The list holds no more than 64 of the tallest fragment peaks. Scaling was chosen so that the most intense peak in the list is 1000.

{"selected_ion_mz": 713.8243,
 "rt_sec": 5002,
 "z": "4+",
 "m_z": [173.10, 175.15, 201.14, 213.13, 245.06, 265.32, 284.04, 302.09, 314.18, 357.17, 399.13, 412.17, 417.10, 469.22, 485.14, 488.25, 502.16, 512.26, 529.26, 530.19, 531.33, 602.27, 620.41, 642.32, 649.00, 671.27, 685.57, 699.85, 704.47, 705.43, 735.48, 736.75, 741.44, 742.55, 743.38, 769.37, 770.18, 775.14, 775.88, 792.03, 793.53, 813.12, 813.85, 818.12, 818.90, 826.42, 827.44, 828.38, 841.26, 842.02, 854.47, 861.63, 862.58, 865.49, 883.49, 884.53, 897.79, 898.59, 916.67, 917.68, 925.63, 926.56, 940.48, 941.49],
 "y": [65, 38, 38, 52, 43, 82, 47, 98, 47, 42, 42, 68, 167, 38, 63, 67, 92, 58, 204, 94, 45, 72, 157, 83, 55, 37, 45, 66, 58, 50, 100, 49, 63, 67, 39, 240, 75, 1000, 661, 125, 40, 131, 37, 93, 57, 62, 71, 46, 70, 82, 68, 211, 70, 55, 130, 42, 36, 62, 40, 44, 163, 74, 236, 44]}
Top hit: DGEDLPDTC(+57.02)QSSC(+57.02)GHMHALVLPGVTR
Reliability: 99%
Chemical formula: C116H186N36O42S3
Calculated monoisotopic mass: 2851.2687 Da
Matched intensity: 39%
Backbone bonds with an ion: 11 of 25
From protein: Obscurin-like protein 1 (Obsl1, D3YYU8)
Species: Mus musculus
Neutral mass: 2851.268 Da
Peak identities:
- 775.14: y21³⁺
- 861.63: y16²⁺
- 529.26: y5
- 417.10: b4
- 925.63: y9 or y17²⁺
- 302.09: b3
- 818.12: y15²⁺
- 502.16: a5 or b9²⁺
- 642.32: y6
- 265.32: y5²⁺
- 854.47: y8
- 173.10: b2
- 741.44: y7
- 284.04: b3-H2O
- 399.13: b4-H2O
- 357.17: y3-H2O
- 175.15: y1

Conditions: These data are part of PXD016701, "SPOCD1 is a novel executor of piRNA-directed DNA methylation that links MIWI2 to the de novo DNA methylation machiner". The sample comes from Mus musculus. Sample details: material: foetal testis; time: embryonic day 16.5; genotype: wild type; treatment: benzonase; extract: anti-HA immunoprecipitation. Proteolysis: trypsin. Fragmentation was carried out by HCD, with Orbitrap Fusion Lumos as the instrument. Low-resolution MS/MS; allow 0.5 m/z on fragment masses.